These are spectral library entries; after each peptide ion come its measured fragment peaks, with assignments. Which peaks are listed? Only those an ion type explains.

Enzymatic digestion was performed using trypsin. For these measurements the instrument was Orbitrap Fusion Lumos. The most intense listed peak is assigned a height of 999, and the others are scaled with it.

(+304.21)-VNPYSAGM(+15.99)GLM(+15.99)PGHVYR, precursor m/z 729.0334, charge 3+
305.214	136	tag ion
338.183	128	y2
364.695	122	y6++
404.282	226	b1
518.325	999	b2
574.307	101	y4
778.441	99	b4
811.423	245	y7-CH4SO
847.454	115	b5-H2O
865.472	130	b5
875.415	133	y7
981.526	125	y9-CH4SO
993.539	69	b7
1343.649	110	y13-CH4SO
Assignment confidence: confident, 99%

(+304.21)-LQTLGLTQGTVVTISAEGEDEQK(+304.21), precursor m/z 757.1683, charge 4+
305.214	295	tag ion
418.298	392	b1
451.319	999	y1
546.357	166	b2
562.351	221	y2-NH3
579.377	275	y2
647.404	184	b3
708.420	161	y3
760.490	293	b4
817.508	490	b5
823.446	148	y4
930.596	355	b6
1009.510	177	y6
1031.644	180	b7
Assignment confidence: confident, 99%

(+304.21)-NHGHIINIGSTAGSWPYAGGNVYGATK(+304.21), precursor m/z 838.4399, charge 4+
136.075	115	Y immonium
159.091	260	W immonium
221.092	59	YG internal
229.092	51	GGN internal
233.128	200	PY-CO internal
261.123	179	PY internal
300.130	55	AGGN internal
305.214	49	tag ion
328.161	61	GGNV internal
332.160	177	PYA internal
375.701	439	b4++
389.181	71	PYAG internal
419.256	61	b1
432.243	330	b5++
446.202	70	PYAGG internal
451.319	458	y1
488.785	214	b6++
545.806	606	b7++
552.366	658	y2
556.315	97	b2
560.245	233	PYAGGN internal
602.348	473	b8++
623.404	249	y3
630.859	274	b9++
665.369	138	b10-H2O++
674.375	141	b10++
680.425	999	y4
715.893	244	b11-H2O++
724.898	124	b11++
750.395	176	b4
760.417	155	b12++
788.927	322	b13++
823.439	844	b14-H2O++
832.443	387	b14++
843.487	940	y5
863.478	192	b5
925.481	132	b15++
976.563	189	b6
1055.539	38	b17++
1090.605	106	b7
1170.640	96	y9
1203.693	103	b8
1241.677	42	y10
1260.704	41	b9
1502.800	40	b12-NH3
Assignment confidence: confident, 99%